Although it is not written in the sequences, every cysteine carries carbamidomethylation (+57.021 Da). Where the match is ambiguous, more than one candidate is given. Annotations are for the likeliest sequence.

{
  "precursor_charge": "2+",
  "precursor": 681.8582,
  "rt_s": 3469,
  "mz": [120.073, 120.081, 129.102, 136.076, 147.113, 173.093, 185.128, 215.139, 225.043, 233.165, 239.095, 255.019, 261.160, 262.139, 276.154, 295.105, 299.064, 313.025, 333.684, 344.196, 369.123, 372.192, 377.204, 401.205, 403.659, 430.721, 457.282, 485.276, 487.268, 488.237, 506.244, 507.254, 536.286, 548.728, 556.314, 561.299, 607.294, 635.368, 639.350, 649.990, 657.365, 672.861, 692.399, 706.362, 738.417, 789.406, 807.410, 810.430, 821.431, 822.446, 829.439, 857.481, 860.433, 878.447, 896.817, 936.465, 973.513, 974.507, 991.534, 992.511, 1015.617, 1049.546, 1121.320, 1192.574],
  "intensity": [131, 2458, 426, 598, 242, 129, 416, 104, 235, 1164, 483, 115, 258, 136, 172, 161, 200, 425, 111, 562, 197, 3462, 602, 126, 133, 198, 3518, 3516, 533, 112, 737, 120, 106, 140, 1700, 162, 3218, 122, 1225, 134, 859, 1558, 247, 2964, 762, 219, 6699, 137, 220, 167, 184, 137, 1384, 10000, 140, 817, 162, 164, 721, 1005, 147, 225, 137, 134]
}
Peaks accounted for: 878.45 y8+ | 807.41 y7+ | 457.28 a4+ | 485.28 b4+ | 372.19 b3+ | 607.29 y5+ | 706.36 y6+ | 120.08 imm F | 556.31 b5+ | 672.86 precursor-H2O++ | 860.43 y8-H2O+ | 639.35 b6-H2O+ | 233.17 int LF-CO | 657.37 b6+ | 738.42 b7-H2O+ | 506.24 y4+ | 991.53 y9+ | 377.20 y3+ | 344.20 a3+ | 487.27 y9-H2O++ | 129.10 y1-H2O+ | 185.13 int IA | 261.16 int LF | 147.11 y1+ | 789.41 y7-H2O+ | 430.72 y8-H2O++ | 276.15 y2+ | 974.51 y9-NH3+ | 973.51 y9-H2O+ | 857.48 b8+ | 173.09 int AT | 488.24 y4-H2O+
Likeliest peptide: (-17.03)-QLFIATVTETEK (confident, 99%)
Modifications: cyclisation to pyroglutamate on the N-terminus; Formula: C62H99N13O21; Calculated monoisotopic mass: 1361.7078 Da; Precursor error: -4.4 ppm; Explained intensity: 87%

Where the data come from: Sample species: Homo sapiens. Protease used: trypsin. Fragment ions were generated by HCD.